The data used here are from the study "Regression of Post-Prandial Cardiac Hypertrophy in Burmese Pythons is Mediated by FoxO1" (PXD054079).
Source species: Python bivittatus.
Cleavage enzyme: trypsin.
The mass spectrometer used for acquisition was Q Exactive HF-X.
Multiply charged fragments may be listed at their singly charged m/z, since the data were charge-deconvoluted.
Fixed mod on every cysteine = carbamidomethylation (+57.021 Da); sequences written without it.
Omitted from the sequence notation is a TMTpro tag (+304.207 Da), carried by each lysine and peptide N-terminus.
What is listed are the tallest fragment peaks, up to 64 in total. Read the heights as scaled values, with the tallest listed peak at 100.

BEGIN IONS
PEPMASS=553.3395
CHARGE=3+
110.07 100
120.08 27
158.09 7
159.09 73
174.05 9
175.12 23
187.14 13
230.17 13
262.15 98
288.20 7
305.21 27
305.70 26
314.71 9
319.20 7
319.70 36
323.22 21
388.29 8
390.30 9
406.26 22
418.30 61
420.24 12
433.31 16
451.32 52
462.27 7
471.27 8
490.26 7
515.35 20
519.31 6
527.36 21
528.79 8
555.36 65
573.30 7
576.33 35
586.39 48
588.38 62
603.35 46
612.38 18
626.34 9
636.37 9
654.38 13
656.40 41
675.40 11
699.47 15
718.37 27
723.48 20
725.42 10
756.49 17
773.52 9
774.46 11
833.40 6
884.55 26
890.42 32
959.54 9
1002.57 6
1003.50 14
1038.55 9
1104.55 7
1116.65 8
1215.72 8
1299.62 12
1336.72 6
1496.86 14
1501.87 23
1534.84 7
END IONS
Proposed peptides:
- PLALGQWHK [99%]
Calculated monoisotopic mass: 1656.9961 Da
Precursor mass error: +0.3 ppm
Matched intensity: 34%
Bond coverage: 7 of 8
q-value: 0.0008
Source protein: Basement membrane-specific heparan sulfate proteoglycan core protein (HSPG2, A0A9F5JAX4)
Observed mass: 1656.997 Da
Order not fixed by the main ion series: P1-L2
Explained peaks:
110.07: imm(H)
159.09: imm(W)
305.21: tag ion
433.31: y1-H2O
451.32: y1
515.35: b2
586.39: b3
588.38: y2
699.47: b4
756.49: b5
774.46: y3
884.55: b6
959.54: y5